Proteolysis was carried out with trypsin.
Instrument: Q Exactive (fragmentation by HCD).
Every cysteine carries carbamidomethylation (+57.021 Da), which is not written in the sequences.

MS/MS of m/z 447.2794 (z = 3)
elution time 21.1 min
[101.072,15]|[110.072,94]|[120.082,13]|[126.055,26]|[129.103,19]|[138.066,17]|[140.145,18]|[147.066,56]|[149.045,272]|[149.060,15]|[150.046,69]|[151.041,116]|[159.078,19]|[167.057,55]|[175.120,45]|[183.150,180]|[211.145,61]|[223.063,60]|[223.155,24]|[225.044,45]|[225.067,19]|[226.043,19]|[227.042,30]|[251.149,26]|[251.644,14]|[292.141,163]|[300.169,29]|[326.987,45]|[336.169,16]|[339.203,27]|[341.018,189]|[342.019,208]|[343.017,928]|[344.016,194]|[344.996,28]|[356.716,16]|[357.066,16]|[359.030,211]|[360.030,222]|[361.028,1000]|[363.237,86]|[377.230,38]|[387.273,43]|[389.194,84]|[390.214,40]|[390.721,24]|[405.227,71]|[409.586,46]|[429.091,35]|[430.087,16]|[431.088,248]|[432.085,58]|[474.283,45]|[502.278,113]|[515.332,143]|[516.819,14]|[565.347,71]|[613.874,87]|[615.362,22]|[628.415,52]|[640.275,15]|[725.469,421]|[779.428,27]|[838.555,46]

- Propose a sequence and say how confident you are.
  LPPGHIPIQVIR (near certain)

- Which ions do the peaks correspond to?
  immonium Q (101.072), immonium H (110.072), y1 (175.120), a2 (183.150), b2 (211.145), b5^2 (251.644), int. PGH (292.141), int. PIQ (339.203), b7^2 (356.716), y6^2 (363.237), y3 (387.273), int. PPGH (389.194), int. PGHI (405.227), y11^3 (409.586), a5 (474.283), b5 (502.278), y4 (515.332), y9^2 (516.819), y10^2 (565.347), y11^2 (613.874), b6 (615.362), y5 (628.415), y6 (725.469), y7 (838.555)